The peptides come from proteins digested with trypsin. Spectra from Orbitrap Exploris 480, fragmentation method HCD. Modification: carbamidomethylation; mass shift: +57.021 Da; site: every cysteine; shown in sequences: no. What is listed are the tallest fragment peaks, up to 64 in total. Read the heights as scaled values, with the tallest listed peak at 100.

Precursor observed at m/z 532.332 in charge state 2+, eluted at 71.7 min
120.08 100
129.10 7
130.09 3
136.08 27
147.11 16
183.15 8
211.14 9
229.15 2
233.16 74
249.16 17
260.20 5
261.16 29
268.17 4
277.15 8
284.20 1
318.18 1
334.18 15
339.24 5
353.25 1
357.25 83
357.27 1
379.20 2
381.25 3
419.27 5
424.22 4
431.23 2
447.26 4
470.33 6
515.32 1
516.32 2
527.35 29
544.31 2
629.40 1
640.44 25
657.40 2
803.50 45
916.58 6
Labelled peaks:
y1: 147.11
y2: 260.20
y3: 357.25
y4: 470.33
y5: 527.35
y6: 640.44
y7: 803.50
y8: 916.58
b2: 261.16
b3: 424.22
y1-H2O: 129.10
y1-NH3: 130.09
y3-H2O: 339.24
a2: 233.16
internal-LP-CO: 183.15
internal-LP: 211.14
internal-LY-CO: 249.16
internal-GLP: 268.17
internal-LY: 277.15
internal-IGL: 284.20
internal-YIG: 334.18
internal-IGLP: 381.25
internal-LYIG: 447.26
imm F: 120.08
imm Y: 136.08
Candidate: FLYIGLPLK (0.99)
Mods: none
Chemical formula: C55H86N10O11
Intensity explained: 96%
Measured neutral mass: 1062.649 Da